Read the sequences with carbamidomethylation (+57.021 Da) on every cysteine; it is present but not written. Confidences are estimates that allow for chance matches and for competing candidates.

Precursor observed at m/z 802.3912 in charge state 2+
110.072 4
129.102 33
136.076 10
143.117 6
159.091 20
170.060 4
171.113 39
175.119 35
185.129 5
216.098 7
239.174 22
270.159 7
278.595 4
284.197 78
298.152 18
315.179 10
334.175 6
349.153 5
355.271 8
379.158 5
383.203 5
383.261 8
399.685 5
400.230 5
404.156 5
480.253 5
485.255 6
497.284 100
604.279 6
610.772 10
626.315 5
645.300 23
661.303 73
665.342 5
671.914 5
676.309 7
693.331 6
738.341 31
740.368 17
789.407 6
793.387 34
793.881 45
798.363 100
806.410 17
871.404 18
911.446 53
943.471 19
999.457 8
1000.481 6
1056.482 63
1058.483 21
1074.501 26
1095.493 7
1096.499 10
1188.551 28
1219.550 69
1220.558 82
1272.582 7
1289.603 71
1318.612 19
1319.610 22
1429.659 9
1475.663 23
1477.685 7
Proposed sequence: KWTNYIHGWQDR
How sure: near certain, 99%
Mods: none | Formula: C74H102N22O19 | Matched intensity: 54% | Bond coverage: 9 of 11 | Taxon: Homo sapiens | Order taken from the database: W9-D11
Assignments:
110.072 4 imm. H
129.102 33 unknown
136.076 10 imm. Y
143.117 6 unknown
159.091 20 imm. W
170.060 4 unknown
171.113 39 unknown
175.119 35 y1
185.129 5 unknown
216.098 7 internal-TN
239.174 22 unknown
270.159 7 unknown
278.595 4 unknown
284.197 78 unknown
298.152 18 b2-17
315.179 10 b2
334.175 6 unknown
349.153 5 unknown
355.271 8 unknown
379.158 5 internal-TNY
383.203 5 unknown
383.261 8 unknown
399.685 5 y6^2
400.230 5 unknown
404.156 5 unknown
480.253 5 unknown
485.255 6 unknown
497.284 100 unknown
604.279 6 y4
610.772 10 unknown
626.315 5 unknown
645.300 23 y10^2
661.303 73 y5
665.342 5 a5
671.914 5 unknown
676.309 7 b5-17
693.331 6 b5
738.341 31 y11^2
740.368 17 unknown
789.407 6 unknown
793.387 34 precursor-18^2
793.881 45 precursor-17^2
798.363 100 y6
806.410 17 b6
871.404 18 unknown
911.446 53 y7
943.471 19 b7
999.457 8 unknown
1000.481 6 b8
1056.482 63 y8-18
1058.483 21 unknown
1074.501 26 y8
1095.493 7 unknown
1096.499 10 unknown
1188.551 28 y9
1219.550 69 unknown
1220.558 82 unknown
1272.582 7 y10-17
1289.603 71 y10
1318.612 19 unknown
1319.610 22 unknown
1429.659 9 b11
1475.663 23 y11
1477.685 7 unknown

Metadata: This sample is of Homo sapiens origin. Fragmentation = HCD.